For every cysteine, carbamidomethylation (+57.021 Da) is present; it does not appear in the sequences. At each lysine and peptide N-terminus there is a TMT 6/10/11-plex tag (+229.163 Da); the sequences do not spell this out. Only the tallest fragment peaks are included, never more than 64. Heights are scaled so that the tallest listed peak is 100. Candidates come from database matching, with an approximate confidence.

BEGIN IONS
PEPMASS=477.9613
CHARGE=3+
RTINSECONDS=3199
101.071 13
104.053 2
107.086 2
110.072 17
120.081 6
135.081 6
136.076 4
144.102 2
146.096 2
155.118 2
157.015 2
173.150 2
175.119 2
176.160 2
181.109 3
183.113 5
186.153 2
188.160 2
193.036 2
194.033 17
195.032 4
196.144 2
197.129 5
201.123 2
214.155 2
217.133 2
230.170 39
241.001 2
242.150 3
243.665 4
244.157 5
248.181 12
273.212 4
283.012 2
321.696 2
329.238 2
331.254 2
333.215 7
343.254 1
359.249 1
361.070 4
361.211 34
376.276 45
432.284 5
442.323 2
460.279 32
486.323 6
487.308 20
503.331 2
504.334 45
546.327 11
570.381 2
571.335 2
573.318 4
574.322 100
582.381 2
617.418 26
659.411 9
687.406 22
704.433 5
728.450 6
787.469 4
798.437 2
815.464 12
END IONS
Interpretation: MVNLQIQK
Probability: 0.99
PTMs: only the fixed ones; Theoretical neutral mass: 1430.8685 Da; Share of listed intensity explained: 75%; Protein: CDGSH iron-sulfur domain-containing protein 1 (Cisd1, Q91WS0); Location: 44-51; Precursor neutral mass: 1430.862 Da; Termini: one end was not made by the enzyme; Order not fixed by the main ion series: none
Matched peaks: 101.071: imm Q, 104.053: imm M, 214.155: internal LQ-CO, 230.170: whole tag, 242.150: internal LQ, 244.157: y2-NH3++, 333.215: a1+, 359.249: y1-NH3+, 361.211: b1+, 376.276: y1+, 432.284: a2+, 460.279: b2+, 486.323: y2-H2O+, 487.308: y2-NH3+, 504.334: y2+, 546.327: a3+, 574.322: b3+, 617.418: y3+, 659.411: a4+, 687.406: b4+, 728.450: y4-NH3+, 787.469: a5+, 798.437: b5-NH3+, 815.464: b5+

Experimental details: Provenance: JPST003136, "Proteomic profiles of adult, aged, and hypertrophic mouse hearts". The origin of the sample is Mus musculus. Left ventricles homogenized and sonicated, trypsin digested, TMT 10-plex labelled, high-pH reversed-phase fractionated; nanoLC on Easy-nLC, 120 min gradient, Q-Exactive HF DDA top 15. Sample conditions: strain: C57BL/6J; material: heart left ventricle. Enzyme used for proteolysis: trypsin. Frag. method: HCD.